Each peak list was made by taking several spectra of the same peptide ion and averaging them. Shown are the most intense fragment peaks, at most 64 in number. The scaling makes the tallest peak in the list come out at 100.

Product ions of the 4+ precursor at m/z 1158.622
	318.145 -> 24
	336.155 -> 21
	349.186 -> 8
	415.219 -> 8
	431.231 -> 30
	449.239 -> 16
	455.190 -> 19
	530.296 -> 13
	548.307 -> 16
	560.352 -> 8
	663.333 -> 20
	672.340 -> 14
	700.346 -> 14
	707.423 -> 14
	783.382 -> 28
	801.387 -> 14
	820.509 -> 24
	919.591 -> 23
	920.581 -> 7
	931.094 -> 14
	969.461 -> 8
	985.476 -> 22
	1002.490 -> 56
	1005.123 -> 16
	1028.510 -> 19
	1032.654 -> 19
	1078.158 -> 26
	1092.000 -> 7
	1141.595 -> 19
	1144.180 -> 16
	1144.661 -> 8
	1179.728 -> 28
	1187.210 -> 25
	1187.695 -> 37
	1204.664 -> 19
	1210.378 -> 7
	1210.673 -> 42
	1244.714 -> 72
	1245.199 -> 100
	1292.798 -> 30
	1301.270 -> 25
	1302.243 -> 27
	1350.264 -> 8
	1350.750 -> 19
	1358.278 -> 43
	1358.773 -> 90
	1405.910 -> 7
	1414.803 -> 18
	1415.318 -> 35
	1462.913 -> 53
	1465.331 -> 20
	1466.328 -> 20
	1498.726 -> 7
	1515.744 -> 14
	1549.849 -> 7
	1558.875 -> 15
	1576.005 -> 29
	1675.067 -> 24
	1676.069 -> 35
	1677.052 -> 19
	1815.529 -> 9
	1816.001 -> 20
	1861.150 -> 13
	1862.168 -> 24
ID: TFSLVDPQNPPATFWTIN[Deamidated]IDSMFFSVVLGLLFLVLFRSVAK (98%)
PTMs: deamidation on N18; Intensity explained: 79%; From protein: ATP synthase subunit a (atpB, P0AB98)
Explained peaks: 1245.199 y22(2+) iso1, 1358.773 y24(2+), 1244.714 y22(2+), 1002.490 b9, 1462.913 y13, 1210.673 y32(3+), 1187.695 y21(2+) iso1, 1415.318 y25(2+), 1676.069 y15 iso1, 431.231 b4-18, 1292.798 y11, 1576.005 y14, 1179.728 y10, 1078.158 y19(2+), 1187.210 y21(2+), 1301.270 y23(2+), 820.509 y7, 1675.067 y15, 1862.168 y17 iso1, 318.145 b3-18, 919.591 y8, 985.476 b9-17, 336.155 b3, 663.333 b6, 1816.001 y32(2+) iso1, 1032.654 y9, 1677.052 y15 iso2, 455.190 internal DPQN, 1350.750 y24-17(2+) iso1, 449.239 b4, 548.307 b5, 1558.875 y27(2+), 707.423 y6, 700.346 internal PPATFW, 1515.744 b14, 931.094 y17(2+), 1861.150 y17, 530.296 b5-18, 1815.529 y32(2+), 415.219 internal SLVD, 560.352 y5, 1350.264 y24-17(2+), 1498.726 b14-17, 1549.849 y27-18(2+), 1405.910 y12, 920.581 y8 iso1

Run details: Material from Escherichia coli was analysed. Spectra were acquired by HCD fragmentation.